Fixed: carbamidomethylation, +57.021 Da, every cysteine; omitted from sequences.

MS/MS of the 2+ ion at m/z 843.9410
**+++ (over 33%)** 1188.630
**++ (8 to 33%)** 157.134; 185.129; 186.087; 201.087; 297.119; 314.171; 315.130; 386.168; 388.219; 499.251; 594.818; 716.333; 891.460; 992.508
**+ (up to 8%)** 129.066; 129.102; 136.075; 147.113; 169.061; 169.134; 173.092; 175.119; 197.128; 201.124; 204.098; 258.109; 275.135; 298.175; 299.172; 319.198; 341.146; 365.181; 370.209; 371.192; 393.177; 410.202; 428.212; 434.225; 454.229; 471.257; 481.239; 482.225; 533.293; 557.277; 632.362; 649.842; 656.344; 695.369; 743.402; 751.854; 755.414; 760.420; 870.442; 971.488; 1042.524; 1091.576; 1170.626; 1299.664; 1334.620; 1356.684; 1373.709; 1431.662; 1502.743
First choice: LAEGQPVTMQVVDTAK
Probability: 0.99
Could also be: none in contention
Precursor mass error: +1.0 ppm
Source protein: Cold shock domain-containing protein (EHO51_06875, A0A3G8M434)
Stretches of unproven order: L1-A2, T14-A15
Peak assignments:
- y1-H2O, 129.102
- y1, 147.113
- a2, 157.134
- internal-PV-CO, 169.134
- internal-TA, 173.092
- b2, 185.129
- internal-GQ, 186.087
- internal-PV, 197.128
- internal-AE, 201.087
- y2-NH3, 201.124
- internal-AEG, 258.109
- internal-EGQ-H2O, 297.119
- internal-PVT, 298.175
- b3, 314.171
- internal-EGQ, 315.130
- y3, 319.198
- b4, 371.192
- internal-AEGQ, 386.168
- y4, 434.225
- a5, 471.257
- b5-H2O, 481.239
- b5-NH3, 482.225
- b5, 499.251
- y5, 533.293
- internal-PVTMQ, 557.277
- y11²⁺, 594.818
- y6, 632.362
- y12-H2O²⁺, 649.842
- internal-PVTMQV, 656.344
- b7, 695.369
- y7, 760.420
- y8, 891.460
- y9, 992.508
- y10, 1091.576
- y11-H2O, 1170.626
- y11, 1188.630
- y12-NH3, 1299.664
- y13-NH3, 1356.684
- y13, 1373.709
- y14, 1502.743

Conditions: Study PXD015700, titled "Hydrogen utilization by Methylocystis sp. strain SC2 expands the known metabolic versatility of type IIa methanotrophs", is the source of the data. The biological material was derived from Methylocystis hydrogenophila. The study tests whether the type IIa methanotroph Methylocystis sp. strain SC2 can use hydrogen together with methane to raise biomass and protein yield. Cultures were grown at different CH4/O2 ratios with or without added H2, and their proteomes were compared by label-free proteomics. Sample details: strain: SC2; material: cells. For digestion, trypsin was used. The mass spectrometer used for acquisition was Q Exactive.